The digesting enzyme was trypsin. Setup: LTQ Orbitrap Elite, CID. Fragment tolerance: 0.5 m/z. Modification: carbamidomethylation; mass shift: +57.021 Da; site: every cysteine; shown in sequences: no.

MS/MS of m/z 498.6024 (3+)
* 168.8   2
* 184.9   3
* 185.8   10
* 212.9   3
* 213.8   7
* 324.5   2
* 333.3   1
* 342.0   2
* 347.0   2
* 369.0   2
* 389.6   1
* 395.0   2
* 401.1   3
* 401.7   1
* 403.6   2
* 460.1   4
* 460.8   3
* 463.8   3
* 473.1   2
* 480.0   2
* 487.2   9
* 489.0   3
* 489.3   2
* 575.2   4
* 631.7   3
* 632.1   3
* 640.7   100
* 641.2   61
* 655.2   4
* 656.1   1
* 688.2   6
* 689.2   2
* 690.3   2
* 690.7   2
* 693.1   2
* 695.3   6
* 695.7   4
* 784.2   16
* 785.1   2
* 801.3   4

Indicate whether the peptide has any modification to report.
The answer is no.

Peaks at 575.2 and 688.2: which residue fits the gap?
The residue matching the gap of 113.0 is leucine or isoleucine (L/I), residue mass 113.1.

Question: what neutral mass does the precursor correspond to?
1492.785 Da [(m/z − 1.00728) × 3].

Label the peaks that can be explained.
575.2 (y5); 688.2 (y6 +L); 801.3 (y7 +L); 401.1 (y7²⁺); 640.7 (y12²⁺); 690.3 (y13²⁺ +V); 213.8 (b2 +NV); 693.1 (b7); 784.2 (y7-NH3); 631.7 (y12-H2O²⁺); 185.8 (a2); 689.2 (y6 M+1); 785.1 (y7-NH3 M+1)

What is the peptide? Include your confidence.
NVGDHAVLLDIAEK
Estimated confidence: secure, 99%